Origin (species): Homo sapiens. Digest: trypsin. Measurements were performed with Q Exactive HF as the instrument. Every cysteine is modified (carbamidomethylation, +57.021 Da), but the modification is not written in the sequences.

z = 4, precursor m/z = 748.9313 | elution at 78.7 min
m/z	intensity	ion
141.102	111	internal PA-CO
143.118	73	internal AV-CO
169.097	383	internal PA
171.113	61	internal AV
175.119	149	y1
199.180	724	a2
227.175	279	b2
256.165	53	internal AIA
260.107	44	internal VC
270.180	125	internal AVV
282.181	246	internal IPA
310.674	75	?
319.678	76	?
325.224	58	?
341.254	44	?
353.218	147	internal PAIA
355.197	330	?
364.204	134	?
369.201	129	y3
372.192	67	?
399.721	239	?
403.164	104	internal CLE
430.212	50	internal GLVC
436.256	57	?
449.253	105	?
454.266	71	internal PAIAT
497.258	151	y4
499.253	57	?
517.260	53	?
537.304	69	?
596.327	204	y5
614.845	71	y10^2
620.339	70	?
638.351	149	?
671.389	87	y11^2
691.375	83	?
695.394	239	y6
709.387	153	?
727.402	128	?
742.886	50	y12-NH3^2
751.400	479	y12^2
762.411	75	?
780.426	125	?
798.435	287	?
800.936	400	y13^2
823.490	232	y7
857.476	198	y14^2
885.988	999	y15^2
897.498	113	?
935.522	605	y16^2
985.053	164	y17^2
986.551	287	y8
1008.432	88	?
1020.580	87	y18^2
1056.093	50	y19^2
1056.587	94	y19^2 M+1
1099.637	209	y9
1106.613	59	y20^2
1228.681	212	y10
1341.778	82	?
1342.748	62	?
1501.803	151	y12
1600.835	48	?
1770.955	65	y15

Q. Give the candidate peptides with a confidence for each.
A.
- IIPAIATTTAAVVGLVCLELYKVVQGHR [near certain, 99%]

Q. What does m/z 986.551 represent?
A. The ion y8 accounts for m/z 986.551: the last 8 residues (YKVVQGHR), charge 1+.